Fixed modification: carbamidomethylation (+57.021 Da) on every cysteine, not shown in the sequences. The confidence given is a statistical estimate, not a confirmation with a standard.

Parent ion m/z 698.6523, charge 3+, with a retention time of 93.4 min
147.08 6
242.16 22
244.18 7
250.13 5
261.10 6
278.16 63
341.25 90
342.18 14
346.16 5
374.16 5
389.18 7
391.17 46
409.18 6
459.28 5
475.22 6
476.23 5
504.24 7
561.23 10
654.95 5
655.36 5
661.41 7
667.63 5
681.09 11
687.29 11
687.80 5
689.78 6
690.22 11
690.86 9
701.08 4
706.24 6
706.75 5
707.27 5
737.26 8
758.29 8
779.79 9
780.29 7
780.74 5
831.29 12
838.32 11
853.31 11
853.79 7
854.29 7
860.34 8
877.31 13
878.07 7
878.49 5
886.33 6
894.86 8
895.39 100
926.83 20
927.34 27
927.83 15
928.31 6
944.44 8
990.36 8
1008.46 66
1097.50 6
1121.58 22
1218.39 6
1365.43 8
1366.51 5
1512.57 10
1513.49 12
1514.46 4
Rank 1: LQM(+15.99)FFANNHDQEFDPPK [99%]
Modifications: oxidation on M3
Chemical formula: C94H132N24O29S
Explained intensity: 24%
Bonds covered: 8 of 16
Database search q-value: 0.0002
From protein: DNA (cytosine-5)-methyltransferase 3A (Dnmt3a, O88508)
Position in protein: 601-617
Residues the ladder does not order: L1-Q2, A6-D10, Q11-D14
Assigned peaks: 147.08 y1, 244.18 y2, 341.25 y3, 860.34 y7, 706.24 y12 2+, 779.79 y13 2+, 853.31 y14 2+, 927.34 y15 2+, 242.16 b2, 389.18 b3, 877.31 b14 2+

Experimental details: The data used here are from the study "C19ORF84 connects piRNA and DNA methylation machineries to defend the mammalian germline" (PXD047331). This sample is of Mus musculus origin. Proteins were proteolysed with trypsin. Recorded with HCD fragmentation (instrument: Orbitrap Fusion Lumos). Low-resolution MS/MS; allow 0.5 m/z on fragment masses.